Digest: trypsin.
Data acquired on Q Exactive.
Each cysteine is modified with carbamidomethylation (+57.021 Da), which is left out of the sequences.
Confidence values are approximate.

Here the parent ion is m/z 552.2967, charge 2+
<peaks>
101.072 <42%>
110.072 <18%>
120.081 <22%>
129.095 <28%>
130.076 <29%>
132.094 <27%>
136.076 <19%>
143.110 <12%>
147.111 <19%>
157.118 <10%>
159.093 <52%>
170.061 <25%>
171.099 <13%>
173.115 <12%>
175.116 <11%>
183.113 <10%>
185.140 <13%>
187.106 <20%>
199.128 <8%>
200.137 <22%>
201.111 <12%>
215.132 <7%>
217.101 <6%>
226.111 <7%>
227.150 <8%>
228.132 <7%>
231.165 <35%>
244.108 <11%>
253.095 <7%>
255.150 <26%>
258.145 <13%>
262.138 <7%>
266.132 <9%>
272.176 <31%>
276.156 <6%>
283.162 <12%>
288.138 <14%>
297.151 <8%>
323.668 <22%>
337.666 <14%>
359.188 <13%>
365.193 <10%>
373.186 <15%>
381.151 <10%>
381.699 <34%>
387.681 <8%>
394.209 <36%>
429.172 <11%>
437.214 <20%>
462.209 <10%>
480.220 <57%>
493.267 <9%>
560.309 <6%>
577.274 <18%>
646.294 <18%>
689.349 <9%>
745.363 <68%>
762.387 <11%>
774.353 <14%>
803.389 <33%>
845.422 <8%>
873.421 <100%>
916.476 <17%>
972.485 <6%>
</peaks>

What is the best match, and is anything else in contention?
VGAHDPPAQVL [firm, 99%]

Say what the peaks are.
mz,ion
101.072,imm(Q)
110.072,imm(H)
200.137,a3
228.132,b3
337.666,b7^2
365.193,b4
373.186,b8^2
381.151,internal-GAHD
394.209,internal-PPAQ
437.214,b9^2
462.209,b5-H2O
480.220,b5
577.274,b6
745.363,b8
845.422,a9
873.421,b9
972.485,b10

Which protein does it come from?
Myeloblastin (PRTN3, P24158), residues 160 to 170.

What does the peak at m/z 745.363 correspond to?
The peak at m/z 745.363 belongs to b8, i.e. the first 8 residues (VGAHDPPA), charge 1+.

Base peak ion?
At m/z 873.421 the ion is b9, which denotes the first 9 residues (VGAHDPPAQ), charge 1+.

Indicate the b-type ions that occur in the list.
b3, b4, b5, b6, b7, b8, b9 and b10.